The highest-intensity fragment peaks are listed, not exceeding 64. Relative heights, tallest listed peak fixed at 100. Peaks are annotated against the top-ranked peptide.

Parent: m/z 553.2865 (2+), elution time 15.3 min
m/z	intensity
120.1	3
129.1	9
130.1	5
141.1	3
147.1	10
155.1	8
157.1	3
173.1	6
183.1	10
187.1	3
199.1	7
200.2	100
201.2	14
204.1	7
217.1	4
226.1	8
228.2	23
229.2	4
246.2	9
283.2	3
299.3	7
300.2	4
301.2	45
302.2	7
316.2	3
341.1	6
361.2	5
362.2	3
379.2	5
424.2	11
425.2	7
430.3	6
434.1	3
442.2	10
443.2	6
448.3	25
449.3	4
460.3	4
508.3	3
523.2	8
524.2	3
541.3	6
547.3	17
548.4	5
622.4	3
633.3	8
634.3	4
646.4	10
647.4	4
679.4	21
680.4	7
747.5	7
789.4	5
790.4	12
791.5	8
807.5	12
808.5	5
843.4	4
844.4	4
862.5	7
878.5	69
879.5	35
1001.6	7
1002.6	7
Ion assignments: 147.1 -> y1 +K; 246.2 -> y2 +V; 361.2 -> y3 +D; 508.3 -> y4 +F; 622.4 -> y5 +N; 679.4 -> y6 +G; 807.5 -> y7 +Q; 878.5 -> y8 +A; 228.2 -> b2 +NI; 299.3 -> b3 +A; 129.1 -> y1-H2O; 789.4 -> y7-H2O; 790.4 -> y7-NH3; 843.4 -> b8-NH3; 200.2 -> a2; 120.1 -> imm F; 680.4 -> y6 isotope; 791.5 -> y7-NH3 isotope; 808.5 -> y7 isotope; 879.5 -> y8 isotope
Top candidate: NIAQGNFDVK (secure)
Molecular formula: C48H76N14O16 | Monoisotopic mass: 1104.5564 Da | Source protein: histidine kinase (Nmar_1207, A9A5U8) | Position in protein: 309-318 | Species: Nitrosopumilus maritimus | Measured neutral mass: 1104.558 Da | Order not shown by the fragments: N1-I2

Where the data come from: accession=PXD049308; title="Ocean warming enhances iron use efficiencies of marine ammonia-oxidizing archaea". Material from Nitrosopumilus maritimus SCM1 was analysed. Sample details: strain: SCM1; material: whole cells; medium: trace metal clean medium with 1 mM ammonia. Proteolytic enzyme: trypsin. Tandem mass spectra were obtained on Orbitrap Fusion. Fragment m/z values are accurate only to about 0.5.